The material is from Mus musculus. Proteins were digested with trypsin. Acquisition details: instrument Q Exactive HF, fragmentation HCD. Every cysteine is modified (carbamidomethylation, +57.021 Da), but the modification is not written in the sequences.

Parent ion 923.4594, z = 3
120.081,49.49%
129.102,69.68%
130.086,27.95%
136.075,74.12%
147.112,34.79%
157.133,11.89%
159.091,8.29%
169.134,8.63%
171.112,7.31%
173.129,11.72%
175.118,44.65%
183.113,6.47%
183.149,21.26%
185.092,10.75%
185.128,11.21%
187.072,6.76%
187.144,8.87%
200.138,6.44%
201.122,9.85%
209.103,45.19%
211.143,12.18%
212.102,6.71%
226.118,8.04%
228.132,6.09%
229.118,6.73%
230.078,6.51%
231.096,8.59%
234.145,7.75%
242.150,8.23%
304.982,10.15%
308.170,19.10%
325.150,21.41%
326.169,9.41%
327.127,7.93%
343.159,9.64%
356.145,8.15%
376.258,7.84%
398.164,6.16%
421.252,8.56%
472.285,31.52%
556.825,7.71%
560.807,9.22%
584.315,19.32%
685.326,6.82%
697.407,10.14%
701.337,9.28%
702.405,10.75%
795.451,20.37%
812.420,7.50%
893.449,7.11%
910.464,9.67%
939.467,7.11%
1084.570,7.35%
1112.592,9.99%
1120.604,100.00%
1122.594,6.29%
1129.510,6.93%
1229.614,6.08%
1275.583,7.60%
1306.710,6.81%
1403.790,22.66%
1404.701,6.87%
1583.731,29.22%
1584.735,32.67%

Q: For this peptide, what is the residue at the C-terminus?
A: Arginine, symbol R.

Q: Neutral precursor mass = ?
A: Computed: 2767.356 Da. Method: (m/z − 1.00728) × 3.

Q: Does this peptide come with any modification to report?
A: No reportable modification.

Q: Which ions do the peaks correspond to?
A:
y10 1120.60
immonium Y 136.08
b2 209.10
y1 175.12
y4 472.29
internal-IP-CO 183.15
y7 795.45
b5 584.32
b3 308.17
internal-IP 211.14
internal-LS-CO 173.13
b6 697.41
internal-LS 201.12
y8 910.46
internal-PID 326.17
y10++ 560.81
b4 421.25
b11 1275.58
b7 812.42
y8-NH3 893.45
b10-NH3 1129.51
internal-ID 229.12
internal-LS-H2O 183.11
y4-NH3++ 228.13

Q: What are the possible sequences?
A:
1. AHVLYIDYGNEEMIPIDSVHPLSR: firm

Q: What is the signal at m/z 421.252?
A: The peak at m/z 421.252 is assigned to b4, which represents the first 4 residues (AHVL), charge 1+.

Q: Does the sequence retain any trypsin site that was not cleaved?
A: None.

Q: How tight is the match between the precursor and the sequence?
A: The computed m/z is 923.4619; the error is therefore -2.7 ppm.

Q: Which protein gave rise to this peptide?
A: Tudor domain-containing protein 1 (Tdrd1, Q99MV1), residues 339 to 362.